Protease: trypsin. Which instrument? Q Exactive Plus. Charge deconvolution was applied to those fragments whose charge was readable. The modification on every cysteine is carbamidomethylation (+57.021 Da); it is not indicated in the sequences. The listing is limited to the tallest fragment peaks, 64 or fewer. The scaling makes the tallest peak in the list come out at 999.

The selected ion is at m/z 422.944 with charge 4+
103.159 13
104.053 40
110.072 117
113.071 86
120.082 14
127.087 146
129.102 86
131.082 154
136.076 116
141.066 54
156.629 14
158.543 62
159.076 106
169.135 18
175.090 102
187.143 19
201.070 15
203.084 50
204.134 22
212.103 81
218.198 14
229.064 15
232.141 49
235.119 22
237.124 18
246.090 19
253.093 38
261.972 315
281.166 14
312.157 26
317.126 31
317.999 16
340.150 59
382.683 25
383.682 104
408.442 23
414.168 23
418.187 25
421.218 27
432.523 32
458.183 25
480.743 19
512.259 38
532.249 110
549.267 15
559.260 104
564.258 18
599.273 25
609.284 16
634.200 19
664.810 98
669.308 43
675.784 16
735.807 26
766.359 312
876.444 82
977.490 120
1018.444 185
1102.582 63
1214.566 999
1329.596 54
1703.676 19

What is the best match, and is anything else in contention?
GTAMNPVDHPHGGGEGR
Estimated probability: 99%

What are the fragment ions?
y2 +GR 232.141
y6 532.249
y7 +H 669.308
y8 +P 766.359
y8²⁺ 383.682
y10 +DH 1018.444
y10³⁺ 340.150
y11²⁺ +V 559.260
y12 +P 1214.566
y13²⁺ +N 664.810
b2 +GT 159.076
y12-NH3²⁺ 599.273
b2-H2O 141.066
b3-H2O 212.103
a2 131.082
int(AM-CO) 175.090
int(AM) 203.084
int(HP) 235.119
int(MN) 246.090
int(DH) 253.093
int(PVD) 312.157
int(AMN) 317.126
imm(M) 104.053
imm(H) 110.072

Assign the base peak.
Assignment for m/z 1214.566: y12, i.e. the last 12 residues (PVDHPHGGGEGR), charge 1+.

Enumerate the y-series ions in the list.
y2, y6, y7, y8, y10, y11, y12 and y13.